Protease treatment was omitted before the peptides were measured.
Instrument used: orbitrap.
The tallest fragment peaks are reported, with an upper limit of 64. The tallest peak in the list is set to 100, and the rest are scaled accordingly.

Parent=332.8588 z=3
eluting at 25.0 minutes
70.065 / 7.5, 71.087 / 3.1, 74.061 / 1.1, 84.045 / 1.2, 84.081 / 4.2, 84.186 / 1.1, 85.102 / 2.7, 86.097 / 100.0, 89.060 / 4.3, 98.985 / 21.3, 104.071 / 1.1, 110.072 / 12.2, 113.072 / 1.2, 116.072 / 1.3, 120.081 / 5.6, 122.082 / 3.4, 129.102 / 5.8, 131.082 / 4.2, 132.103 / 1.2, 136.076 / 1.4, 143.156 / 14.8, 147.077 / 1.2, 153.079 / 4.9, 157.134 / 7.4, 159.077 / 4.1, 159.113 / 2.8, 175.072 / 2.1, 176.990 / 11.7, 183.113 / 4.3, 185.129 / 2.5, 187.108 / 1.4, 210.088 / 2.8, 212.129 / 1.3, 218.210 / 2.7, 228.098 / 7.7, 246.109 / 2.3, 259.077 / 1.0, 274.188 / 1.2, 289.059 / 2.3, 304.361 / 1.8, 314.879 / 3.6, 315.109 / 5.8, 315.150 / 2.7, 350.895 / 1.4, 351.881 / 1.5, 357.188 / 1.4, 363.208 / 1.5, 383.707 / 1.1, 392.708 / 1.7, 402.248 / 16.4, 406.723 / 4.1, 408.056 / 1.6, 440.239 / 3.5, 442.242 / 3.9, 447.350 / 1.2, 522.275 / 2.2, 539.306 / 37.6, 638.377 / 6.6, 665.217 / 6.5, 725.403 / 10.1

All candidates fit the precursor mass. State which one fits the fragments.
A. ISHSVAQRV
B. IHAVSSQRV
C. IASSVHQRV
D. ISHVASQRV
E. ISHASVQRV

IASSVHQRV (C). Matches among the b and y ions: 4 for A, 4 for B, 10 for C, 4 for D and 4 for E.

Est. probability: 0.99
Identified fragments: 84.045 (imm. Q-NH3) | 86.097 (imm. L/I) | 110.072 (imm. H) | 131.082 (internal AS-CO) | 147.077 (internal SS-CO) | 157.134 (a2) | 159.077 (internal AS) | 159.113 (internal SV-CO) | 175.072 (internal SS) | 185.129 (b2) | 187.108 (internal SV) | 228.098 (internal ASS-H2O) | 246.109 (internal ASS) | 274.188 (y2) | 363.208 (y6^2) | 402.248 (y3) | 406.723 (y7^2) | 440.239 (b8^2) | 442.242 (y8^2) | 522.275 (y4-NH3) | 539.306 (y4) | 638.377 (y5) | 725.403 (y6)